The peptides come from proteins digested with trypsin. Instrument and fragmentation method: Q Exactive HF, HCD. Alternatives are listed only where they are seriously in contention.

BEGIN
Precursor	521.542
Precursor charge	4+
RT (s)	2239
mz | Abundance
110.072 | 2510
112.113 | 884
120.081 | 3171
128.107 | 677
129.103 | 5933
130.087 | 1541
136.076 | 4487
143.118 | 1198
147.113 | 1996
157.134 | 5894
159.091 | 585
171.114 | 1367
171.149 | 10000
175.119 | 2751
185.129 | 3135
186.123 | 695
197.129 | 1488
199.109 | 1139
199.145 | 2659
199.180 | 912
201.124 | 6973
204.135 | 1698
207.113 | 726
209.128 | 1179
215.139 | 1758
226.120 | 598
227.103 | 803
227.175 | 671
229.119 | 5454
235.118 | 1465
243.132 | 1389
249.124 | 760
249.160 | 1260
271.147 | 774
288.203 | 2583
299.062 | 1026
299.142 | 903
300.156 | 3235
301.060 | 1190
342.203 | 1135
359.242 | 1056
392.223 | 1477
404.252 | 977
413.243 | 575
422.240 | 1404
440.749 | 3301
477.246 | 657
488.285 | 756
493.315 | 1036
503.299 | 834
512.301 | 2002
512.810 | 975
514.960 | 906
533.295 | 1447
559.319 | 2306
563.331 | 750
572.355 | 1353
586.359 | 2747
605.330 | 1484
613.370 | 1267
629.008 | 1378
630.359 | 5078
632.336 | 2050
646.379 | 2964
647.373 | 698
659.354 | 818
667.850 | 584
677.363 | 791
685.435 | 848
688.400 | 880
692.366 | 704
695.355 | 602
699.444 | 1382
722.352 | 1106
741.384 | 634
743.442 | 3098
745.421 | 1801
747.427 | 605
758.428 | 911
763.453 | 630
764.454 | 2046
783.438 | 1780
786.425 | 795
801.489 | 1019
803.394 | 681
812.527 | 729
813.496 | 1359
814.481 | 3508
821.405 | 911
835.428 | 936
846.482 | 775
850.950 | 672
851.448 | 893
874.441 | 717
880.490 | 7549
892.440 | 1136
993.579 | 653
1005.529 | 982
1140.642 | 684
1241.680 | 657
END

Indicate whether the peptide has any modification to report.
No, none to report.

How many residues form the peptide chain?
Number of residues: 19.

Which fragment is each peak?
110.072: H immonium
120.081: F immonium
129.103: y1-H2O
130.087: y1-NH3
147.113: y1
171.149: a2
186.123: y2-H2O
199.145: b2
204.135: y2
392.223: y7^2+
404.252: y4
413.243: internal VALE
440.749: y8^2+
477.246: internal PHLE
488.285: y9-H2O^2+
533.295: y5
605.330: y16^3+
629.008: y17^3+
646.379: y6
677.363: internal PHLESL
783.438: y7
786.425: y14^2+
850.950: y15^2+
851.448: y15^2+ M+1
880.490: y8
993.579: y9
1140.642: y10

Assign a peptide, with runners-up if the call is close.
#1 VVALESDKTFIPHLESLGK 99%

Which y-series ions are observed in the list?
y1, y2, y4, y5, y6, y7, y8, y9, y10, y14, y15, y16 and y17.

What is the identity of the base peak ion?
The ion a2 gives the peak at m/z 171.149; it corresponds to the first 2 residues (VV), charge 1+, minus CO.

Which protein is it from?
Dimethyladenosine transferase 2, mitochondrial (TFB2M, Q9H5Q4), residues 120 to 138.